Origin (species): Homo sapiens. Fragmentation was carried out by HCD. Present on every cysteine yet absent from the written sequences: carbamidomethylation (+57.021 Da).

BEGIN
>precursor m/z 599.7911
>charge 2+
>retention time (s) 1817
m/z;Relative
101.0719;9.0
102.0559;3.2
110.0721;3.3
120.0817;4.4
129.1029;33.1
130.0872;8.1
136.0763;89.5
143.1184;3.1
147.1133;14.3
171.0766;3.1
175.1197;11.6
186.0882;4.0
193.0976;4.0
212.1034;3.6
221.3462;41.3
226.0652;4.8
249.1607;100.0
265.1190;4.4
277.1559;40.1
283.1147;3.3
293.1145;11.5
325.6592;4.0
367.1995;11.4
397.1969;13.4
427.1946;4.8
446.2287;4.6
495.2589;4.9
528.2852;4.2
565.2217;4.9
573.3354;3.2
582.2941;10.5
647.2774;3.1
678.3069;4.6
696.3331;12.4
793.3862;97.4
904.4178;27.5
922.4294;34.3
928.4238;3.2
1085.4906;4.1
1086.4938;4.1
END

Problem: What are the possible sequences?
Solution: LYEPNSQGYK
Assignment confidence: 99%
Close rivals: n/a

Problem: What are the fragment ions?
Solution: 101.0719 immonium Q | 102.0559 immonium E | 129.1029 y1-H2O | 130.0872 y1-NH3 | 136.0763 immonium Y | 147.1133 y1 | 186.0882 int QG | 212.1034 int PN | 249.1607 a2 | 265.1190 int YE-CO | 277.1559 b2 | 293.1145 int YE | 367.1995 y3 | 397.1969 y7++ | 427.1946 int PNSQ | 495.2589 y4 | 582.2941 y5 | 647.2774 int PNSQGY | 696.3331 y6 | 793.3862 y7 | 904.4178 y8-H2O | 922.4294 y8 | 1085.4906 y9 | 1086.4938 y9 iso1

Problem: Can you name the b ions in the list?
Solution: b2.

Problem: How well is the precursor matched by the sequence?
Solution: With a calculated m/z of 599.7906, the error comes to +0.9 ppm.